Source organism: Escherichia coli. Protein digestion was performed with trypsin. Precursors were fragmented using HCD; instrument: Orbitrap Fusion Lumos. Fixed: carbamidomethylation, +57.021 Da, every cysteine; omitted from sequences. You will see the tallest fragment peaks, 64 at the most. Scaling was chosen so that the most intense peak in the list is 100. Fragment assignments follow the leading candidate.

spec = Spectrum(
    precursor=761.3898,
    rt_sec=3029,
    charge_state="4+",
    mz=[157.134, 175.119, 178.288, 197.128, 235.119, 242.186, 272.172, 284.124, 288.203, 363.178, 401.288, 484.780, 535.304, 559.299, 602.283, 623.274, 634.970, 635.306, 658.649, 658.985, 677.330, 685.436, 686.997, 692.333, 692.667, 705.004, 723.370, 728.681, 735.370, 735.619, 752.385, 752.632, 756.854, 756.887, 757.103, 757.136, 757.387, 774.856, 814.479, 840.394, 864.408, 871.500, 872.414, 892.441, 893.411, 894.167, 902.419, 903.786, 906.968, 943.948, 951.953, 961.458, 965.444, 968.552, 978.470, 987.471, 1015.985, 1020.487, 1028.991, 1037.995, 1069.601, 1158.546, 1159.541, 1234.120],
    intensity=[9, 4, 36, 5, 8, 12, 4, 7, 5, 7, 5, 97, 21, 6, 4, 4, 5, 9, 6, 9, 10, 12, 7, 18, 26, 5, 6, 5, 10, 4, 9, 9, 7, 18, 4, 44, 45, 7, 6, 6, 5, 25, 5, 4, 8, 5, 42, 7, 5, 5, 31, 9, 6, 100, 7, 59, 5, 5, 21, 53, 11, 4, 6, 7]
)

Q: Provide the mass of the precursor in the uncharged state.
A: First m/z − 1.00728, then × 4: 3041.530 Da.

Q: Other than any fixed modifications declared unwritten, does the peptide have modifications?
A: The answer is no.

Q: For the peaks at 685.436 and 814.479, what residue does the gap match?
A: Here the gap is 129.043, a match for glutamate (E) with its residue mass of 129.043.

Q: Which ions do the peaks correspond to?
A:
175.119: y1 +R
288.203: y2 +L
401.288: y3 +L
685.436: y6 +GQV
814.479: y7 +E
871.500: y8 +G
968.552: y9 +P
484.780: y9^2
1069.601: y10 +T
535.304: y10^2
235.119: b2 +PH
363.178: b4 +GA
559.299: b6 +PV
902.419: b16^2
951.953: b17^2 +V
634.970: b17^3
987.471: b18^2 +A
658.649: b18^3
1037.995: b19^2 +T
692.333: b19^3
1234.120: y22-17^2
893.411: b16-18^2
978.470: b18-18^2
1028.991: b19-18^2
756.887: precursor-18^4
757.136: precursor-17^4
197.128: int PV
284.124: int PGE
635.306: b17^3 13C
658.985: b18^3 13C
692.667: b19^3 13C
757.387: precursor-17^4 13C

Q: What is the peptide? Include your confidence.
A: PHGAPVPENFRLEEDDVATPGEGQVLLR [99%]

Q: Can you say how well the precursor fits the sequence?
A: The theoretical value, m/z 761.3874, yields a relative error of +3.1 ppm.

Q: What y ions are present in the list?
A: y1, y2, y3, y6, y7, y8, y9 and y10.

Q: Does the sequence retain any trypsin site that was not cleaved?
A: 1 in total, after R11.